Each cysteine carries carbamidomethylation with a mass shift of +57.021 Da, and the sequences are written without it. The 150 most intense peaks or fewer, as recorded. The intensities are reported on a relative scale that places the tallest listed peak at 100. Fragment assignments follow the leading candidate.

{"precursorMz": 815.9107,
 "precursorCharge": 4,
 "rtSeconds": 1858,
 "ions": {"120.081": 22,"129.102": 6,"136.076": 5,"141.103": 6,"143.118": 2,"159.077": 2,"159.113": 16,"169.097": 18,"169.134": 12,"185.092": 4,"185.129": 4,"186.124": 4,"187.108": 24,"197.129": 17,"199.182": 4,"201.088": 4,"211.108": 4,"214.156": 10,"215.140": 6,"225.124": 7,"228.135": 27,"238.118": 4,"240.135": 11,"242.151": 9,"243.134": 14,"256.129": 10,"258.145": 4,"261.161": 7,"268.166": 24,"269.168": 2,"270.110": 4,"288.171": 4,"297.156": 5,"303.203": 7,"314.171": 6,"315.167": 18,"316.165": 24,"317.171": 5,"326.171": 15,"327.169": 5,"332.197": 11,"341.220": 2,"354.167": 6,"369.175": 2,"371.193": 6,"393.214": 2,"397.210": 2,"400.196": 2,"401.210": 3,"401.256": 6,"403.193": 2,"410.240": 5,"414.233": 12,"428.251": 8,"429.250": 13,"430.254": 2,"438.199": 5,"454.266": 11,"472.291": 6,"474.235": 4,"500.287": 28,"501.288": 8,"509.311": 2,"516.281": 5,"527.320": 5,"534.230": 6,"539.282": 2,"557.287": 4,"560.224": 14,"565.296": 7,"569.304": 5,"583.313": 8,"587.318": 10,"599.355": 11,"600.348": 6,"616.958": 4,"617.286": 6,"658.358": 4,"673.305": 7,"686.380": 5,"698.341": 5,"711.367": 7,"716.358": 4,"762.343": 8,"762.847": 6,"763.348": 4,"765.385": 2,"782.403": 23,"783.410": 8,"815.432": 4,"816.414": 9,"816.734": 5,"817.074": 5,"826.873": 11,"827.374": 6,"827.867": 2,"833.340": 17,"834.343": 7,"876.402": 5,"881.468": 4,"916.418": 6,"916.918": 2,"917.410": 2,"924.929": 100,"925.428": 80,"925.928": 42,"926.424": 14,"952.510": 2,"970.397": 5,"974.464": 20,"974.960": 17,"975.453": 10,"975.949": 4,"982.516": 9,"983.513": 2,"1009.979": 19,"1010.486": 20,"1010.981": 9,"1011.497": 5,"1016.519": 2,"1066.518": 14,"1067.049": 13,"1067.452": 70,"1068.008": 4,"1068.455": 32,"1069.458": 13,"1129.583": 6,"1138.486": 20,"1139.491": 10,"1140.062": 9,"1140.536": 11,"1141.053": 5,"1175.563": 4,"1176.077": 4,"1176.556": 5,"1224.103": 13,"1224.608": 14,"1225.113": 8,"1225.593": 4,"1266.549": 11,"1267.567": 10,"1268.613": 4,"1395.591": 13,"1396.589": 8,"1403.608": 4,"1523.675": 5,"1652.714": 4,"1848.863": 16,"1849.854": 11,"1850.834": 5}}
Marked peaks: 400.20 y4, 560.22 y5 +C, 673.31 y6 +I, 833.34 y7 +C, 970.40 y8 +H, 1067.45 y9 +P, 534.23 y9^2, 1138.49 y10 +A, 1266.55 y11 +Q, 1395.59 y12 +E, 1523.68 y13 +K, 762.34 y13^2, 1652.71 y14 +E, 826.87 y14^2, 876.40 y15^2 +V, 1848.86 y16 +P, 924.93 y16^2, 616.96 y16^3, 974.46 y17^2 +V, 1009.98 y18^2 +A, 1066.52 y19^2 +L, 1140.06 y20^2 +F, 1175.56 y21^2 +A, 1224.10 y22^2 +P, 187.11 b2 +VS, 414.23 b4 +VQ, 527.32 b5 +L, 982.52 b10, 1129.58 b11 +F, 916.42 y16-NH3^2, 169.10 b2-H2O, 268.17 b3-H2O, 397.21 b4-NH3, 509.31 b5-H2O, 159.11 a2, 159.08 int. AS, 169.13 int. VP-CO, 185.09 int. SP, 185.13 int. LA, 197.13 int. VP, 201.09 int. EA, 214.16 int. QL-CO, 215.14 int. LE-CO, 225.12 int. LE-H2O, 228.14 int. VQ, 238.12 int. ASP-H2O, 240.14 int. EK-H2O, 242.15 int. QL, 243.13 int. LE, 256.13 int. ASP, 258.15 int. EK, 261.16 int. FL, 297.16 int. QAP, 314.17 int. LEA, 315.17 int. SVQ, 316.17 int. PAF, 326.17 int. PVE, 327.17 int. ASPA, 332.20 int. AFL, 341.22 int. VQL, 371.19 int. QLE, 428.25 int. SVQL, 429.25 int. PAFL, 454.27 int. PVEK, 500.29 int. PAFLA, 583.31 int. PVEKE, 599.36 int. PAFLAV, 711.37 int. PVEKEQ, 120.08 imm F, 269.17 b3-H2O+i, 317.17 int. PAF+i, 430.25 int. PAFL+i, 501.29 int. PAFLA+i, 762.85 y13^2+i, 763.35 y13^2+2i, 827.37 y14^2+i, 834.34 y7+i, 916.92 y16-NH3^2+i, 925.43 y16^2+i, 925.93 y16^2+2i, 926.42 y16^2+3i, 974.96 y17^2+i, 983.51 b10+i, 1010.49 y18^2+i, 1010.98 y18^2+2i, 1068.46 y9+i, 1069.46 y9+2i, 1139.49 y10+i, 1224.61 y22^2+i, 1225.11 y22^2+2i, 1396.59 y12+i, 1849.85 y16+i
Candidates, best first:
#1 VSVQLEASPAFLAVPVEKEQAPHCICAN[-17.0265]GR, 0.70
Observed mass: 3259.614 Da

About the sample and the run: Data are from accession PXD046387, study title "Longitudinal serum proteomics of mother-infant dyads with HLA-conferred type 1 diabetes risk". Species of origin: Homo sapiens. Sample details: material: serum; clinical group: HLA-conferred type 1 diabetes risk. Enzyme: trypsin. Acquired on Q Exactive HF with HCD.